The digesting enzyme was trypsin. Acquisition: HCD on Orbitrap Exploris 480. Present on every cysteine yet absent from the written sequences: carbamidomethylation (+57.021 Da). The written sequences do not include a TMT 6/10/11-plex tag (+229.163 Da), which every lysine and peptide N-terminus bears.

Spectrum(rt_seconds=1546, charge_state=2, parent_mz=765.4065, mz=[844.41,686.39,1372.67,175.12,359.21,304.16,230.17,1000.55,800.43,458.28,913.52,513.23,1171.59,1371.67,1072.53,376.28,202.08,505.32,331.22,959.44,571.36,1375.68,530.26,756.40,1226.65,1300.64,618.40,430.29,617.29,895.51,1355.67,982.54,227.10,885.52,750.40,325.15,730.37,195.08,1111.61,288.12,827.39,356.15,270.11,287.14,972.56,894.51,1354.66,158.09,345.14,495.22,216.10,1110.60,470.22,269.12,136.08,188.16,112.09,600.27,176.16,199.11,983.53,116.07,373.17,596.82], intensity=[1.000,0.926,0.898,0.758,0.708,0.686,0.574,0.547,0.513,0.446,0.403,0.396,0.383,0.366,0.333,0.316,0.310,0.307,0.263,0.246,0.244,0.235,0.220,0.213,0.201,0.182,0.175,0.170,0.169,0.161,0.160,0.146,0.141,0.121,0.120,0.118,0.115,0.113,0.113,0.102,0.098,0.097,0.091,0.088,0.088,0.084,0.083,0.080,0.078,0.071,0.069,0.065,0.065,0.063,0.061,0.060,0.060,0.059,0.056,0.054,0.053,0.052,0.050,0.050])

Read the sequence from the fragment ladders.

Precursor m/z = 765.4065, charge = 2+, neutral mass = 1528.798 Da.

y ions in order from the C-terminus, measured from water plus a proton (19.018):
y1 175.12: +156.10 = R
y2 304.16: +129.04 = E
y4 530.26: +226.10 = a gap, perhaps E + P
y5 617.29: +87.03 = S
y6 730.37: +113.08 = L/I
y7 844.41: +114.04 = N
y8 959.44: +115.03 = tentatively D
y9 1072.53: +113.09 = L/I
y10 1171.59: +99.06 = V
From the end of the y ladder to the whole peptide (MH+): 358.22 = E with the terminal +229.16

b series | from N-terminus | start H+ (1.007):
b1 359.21: +358.20 = E with the terminal +229.16
b2 458.28: +99.07 = V
b3 571.36: +113.08 = L/I
b4 686.39: +115.03 = tentatively D
b5 800.43: +114.04 = N
b6 913.52: +113.09 = L/I
b7 1000.55: +87.03 = S
b9 1226.65: +226.10 = a gap, perhaps E + P
From the last b ion up to MH+ less water: 285.15 = a gap, perhaps E + R, or V + W

Sequence with mass gaps: EVL{115.03}NLS{226.10}ER. L = Leu or Ile.

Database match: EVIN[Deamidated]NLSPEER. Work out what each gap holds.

Gap 115.03 -> N[Deamidated] (115.027)
Gap 226.10 -> PE (226.095)
Peptide mass: 1528.794 Da (calculated).

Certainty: very strong, 99%
Interpreted peaks: 844.41 -> y7, 686.39 -> b4, 175.12 -> y1, 359.21 -> b1, 304.16 -> y2, 230.17 -> cleaved tag, 1000.55 -> b7, 800.43 -> b5, 458.28 -> b2, 913.52 -> b6, 513.23 -> y4-NH3, 1171.59 -> y10, 1072.53 -> y9, 331.22 -> a1, 959.44 -> y8, 571.36 -> b3, 530.26 -> y4, 756.40 -> precursor-H2O²⁺, 1226.65 -> b9, 430.29 -> a2, 617.29 -> y5, 895.51 -> b6-H2O, 982.54 -> b7-H2O, 227.10 -> internal PE, 885.52 -> a6, 730.37 -> y6, 827.39 -> y7-NH3, 356.15 -> internal PEE, 287.14 -> y2-NH3, 972.56 -> a7, 158.09 -> y1-NH3, 112.09 -> imm(R-NH3), 600.27 -> y5-NH3, 199.11 -> internal PE-CO, 983.53 -> b7-NH3